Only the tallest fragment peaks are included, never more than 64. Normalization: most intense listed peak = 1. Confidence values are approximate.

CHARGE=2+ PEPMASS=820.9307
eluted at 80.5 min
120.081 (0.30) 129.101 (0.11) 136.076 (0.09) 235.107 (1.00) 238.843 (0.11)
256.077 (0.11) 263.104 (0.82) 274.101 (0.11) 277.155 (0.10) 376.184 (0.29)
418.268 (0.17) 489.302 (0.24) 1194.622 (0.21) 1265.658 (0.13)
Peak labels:
120.081 immonium F
129.101 y1-H2O
136.076 immonium Y
235.107 a2
263.104 b2
274.101 int. TGD
277.155 int. YI
376.184 b3
418.268 y4
489.302 y5
1194.622 y12
1265.658 y13
What it could be:
#1 DFLATGDVGYIAASIK	0.90
Modifications: none | Molecular formula: C75H117N17O24 | Bond coverage: 5 of 15 | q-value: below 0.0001 | Source protein: Elongation factor 4 (lepA, Q97QK5) | Protein's organism: Streptococcus pneumoniae | Observed mass: 1639.847 Da

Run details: This sample is of Streptococcus pneumoniae TIGR4 origin. Conditions of this sample: strain: TIGR4; material: purified 70S ribosome; extract: in-gel trypsin digest, three gel slices. Proteins were cut into peptides with trypsin. What were the spectra measured on? Q Exactive HF.